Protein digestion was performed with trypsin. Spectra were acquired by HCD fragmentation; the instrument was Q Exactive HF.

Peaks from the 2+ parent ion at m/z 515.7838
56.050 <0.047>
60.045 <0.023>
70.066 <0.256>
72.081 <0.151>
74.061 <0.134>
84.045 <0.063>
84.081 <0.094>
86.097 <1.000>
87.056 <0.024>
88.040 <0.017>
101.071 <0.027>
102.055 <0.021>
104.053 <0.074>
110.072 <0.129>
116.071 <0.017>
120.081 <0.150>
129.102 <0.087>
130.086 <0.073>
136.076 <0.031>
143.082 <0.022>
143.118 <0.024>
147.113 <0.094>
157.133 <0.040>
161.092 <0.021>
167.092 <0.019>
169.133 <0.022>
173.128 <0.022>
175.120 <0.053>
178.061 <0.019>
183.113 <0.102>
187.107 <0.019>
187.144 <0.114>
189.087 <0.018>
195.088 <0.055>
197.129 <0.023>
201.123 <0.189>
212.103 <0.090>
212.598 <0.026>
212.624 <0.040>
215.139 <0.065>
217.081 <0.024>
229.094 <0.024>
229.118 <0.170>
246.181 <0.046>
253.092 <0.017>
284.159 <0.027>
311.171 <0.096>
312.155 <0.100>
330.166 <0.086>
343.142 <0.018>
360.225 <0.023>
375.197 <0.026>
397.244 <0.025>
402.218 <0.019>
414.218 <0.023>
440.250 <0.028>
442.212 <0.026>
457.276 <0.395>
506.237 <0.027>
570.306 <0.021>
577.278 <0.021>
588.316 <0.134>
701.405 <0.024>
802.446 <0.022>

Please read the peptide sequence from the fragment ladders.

With m/z 515.7838 and charge 2+, the precursor has a neutral mass of 1029.553 Da.

In the y series, reading runs from the C-terminus and begins at water plus a proton (19.018):
y1 147.113: +128.095 = K
y2 246.181: +99.068 = V
y3 360.225: +114.044 = N
y4 457.276: +97.051 = P
y5 588.316: +131.040 = M
y6 701.405: +113.089 = L/I
y7 802.446: +101.041 = T
Last y ion to MH+: 228.11 = maybe D + L/I, or E + V; order not shown

The b ions, taken from the N-terminus, build up from a proton (1.007):
b2 229.118: +228.111 = maybe D + L/I, or E + V, or M + P; order not shown
b3 330.166: +101.048 = T

The steps fix {228.111}TLMPNVK, where a mass stands for residues that they leave open. Leu and Ile weigh the same, so both are written L.

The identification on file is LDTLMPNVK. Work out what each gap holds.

228.111 Da is LD, whose residues add up to 228.111.
Its calculated mass is 1029.553 Da, and the precursor gives 1029.553.

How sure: secure
Identified fragments:
70.066,Imm-P
72.081,Imm-V
74.061,Imm-T
84.081,Imm-K-NH3
86.097,Imm-L/I
87.056,Imm-N
88.040,Imm-D
104.053,Imm-M
129.102,y1-H2O
130.086,y1-NH3
147.113,y1
187.144,internal TL-CO
189.087,internal DT-CO
197.129,internal TL-H2O
201.123,a2
212.103,internal PN
215.139,internal TL
217.081,internal DT
229.118,b2
246.181,y2
311.171,internal PNV
312.155,b3-H2O
330.166,b3
343.142,internal MPN
360.225,y3
440.250,y4-NH3
442.212,internal MPNV
457.276,y4
588.316,y5
701.405,y6
802.446,y7